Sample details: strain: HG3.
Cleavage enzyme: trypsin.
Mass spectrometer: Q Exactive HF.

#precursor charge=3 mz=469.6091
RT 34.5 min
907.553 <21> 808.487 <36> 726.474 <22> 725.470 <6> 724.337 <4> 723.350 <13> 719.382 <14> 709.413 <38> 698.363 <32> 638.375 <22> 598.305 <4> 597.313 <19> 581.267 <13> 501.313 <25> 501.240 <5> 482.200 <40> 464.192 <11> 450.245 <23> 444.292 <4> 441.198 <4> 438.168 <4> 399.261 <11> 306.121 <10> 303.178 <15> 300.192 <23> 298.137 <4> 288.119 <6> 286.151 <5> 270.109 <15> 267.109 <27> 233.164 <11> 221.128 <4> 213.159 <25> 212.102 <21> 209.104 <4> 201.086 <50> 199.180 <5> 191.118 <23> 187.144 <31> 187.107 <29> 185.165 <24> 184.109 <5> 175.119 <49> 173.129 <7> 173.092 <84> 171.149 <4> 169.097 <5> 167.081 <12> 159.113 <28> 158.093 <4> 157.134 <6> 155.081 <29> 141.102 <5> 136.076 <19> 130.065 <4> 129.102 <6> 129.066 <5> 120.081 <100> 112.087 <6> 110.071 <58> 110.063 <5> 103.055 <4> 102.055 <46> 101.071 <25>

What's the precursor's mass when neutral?
1405.805 Da, i.e. (m/z − 1.00728) × 3.

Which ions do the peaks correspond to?
102.055 -> E immonium; 110.071 -> H immonium; 112.087 -> R-NH3 immonium; 158.093 -> y1-NH3; 173.092 -> a2; 175.119 -> y1; 201.086 -> b2; 270.109 -> b3-H2O; 288.119 -> b3; 300.192 -> int(SVI); 399.261 -> int(SVIV); 444.292 -> y4; 501.313 -> y5; 638.375 -> y6; 709.413 -> y7; 808.487 -> y8; 907.553 -> y9

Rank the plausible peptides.
AESVIVVAHGGVIR
Match probability: 99%
Probable co-eluting peptide: HETNVQTFFQR (3+), giving 267.109 -> b2; 303.178 -> y2; 450.245 -> y3; 482.200 -> b4; 581.267 -> b5; 597.313 -> y4; 698.363 -> y5